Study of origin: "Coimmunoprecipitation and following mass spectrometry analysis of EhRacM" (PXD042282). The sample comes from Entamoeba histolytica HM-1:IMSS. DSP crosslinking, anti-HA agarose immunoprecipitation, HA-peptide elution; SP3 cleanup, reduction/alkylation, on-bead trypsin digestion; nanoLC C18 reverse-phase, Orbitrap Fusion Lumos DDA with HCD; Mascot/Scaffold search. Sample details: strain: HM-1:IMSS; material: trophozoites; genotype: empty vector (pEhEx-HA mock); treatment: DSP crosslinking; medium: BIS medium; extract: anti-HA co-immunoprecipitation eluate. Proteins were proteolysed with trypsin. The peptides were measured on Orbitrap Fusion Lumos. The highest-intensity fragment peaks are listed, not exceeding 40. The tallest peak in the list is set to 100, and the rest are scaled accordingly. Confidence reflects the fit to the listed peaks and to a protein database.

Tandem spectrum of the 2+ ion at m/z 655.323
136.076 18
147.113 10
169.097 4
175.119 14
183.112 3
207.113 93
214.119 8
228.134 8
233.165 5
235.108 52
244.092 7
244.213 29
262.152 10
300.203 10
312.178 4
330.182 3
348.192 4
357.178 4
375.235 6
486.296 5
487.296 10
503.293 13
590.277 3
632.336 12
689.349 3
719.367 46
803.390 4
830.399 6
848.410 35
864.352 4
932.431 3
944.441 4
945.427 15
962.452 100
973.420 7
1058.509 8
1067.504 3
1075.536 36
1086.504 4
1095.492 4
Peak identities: 175.119 (y1) | 207.113 (a2) | 228.134 (internal IN) | 235.108 (b2) | 244.092 (internal NE) | 262.152 (y2) | 330.182 (b3-H2O) | 348.192 (b3) | 357.178 (internal INE) | 375.235 (y3) | 503.293 (y4) | 632.336 (y5) | 719.367 (y6) | 830.399 (y7-H2O) | 848.410 (y7) | 944.441 (y8-H2O) | 945.427 (y8-NH3) | 962.452 (y8) | 1058.509 (y9-NH3) | 1075.536 (y9)
Interpretation: SFINESEQLSR (0.99)
Modified residues: none
Chemical formula: C55H88N16O21
Calculated monoisotopic mass: 1308.6310 Da
Matched intensity: 77%
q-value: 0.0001
Precursor neutral mass: 1308.631 Da
Order not fixed by the main ion series: S1-F2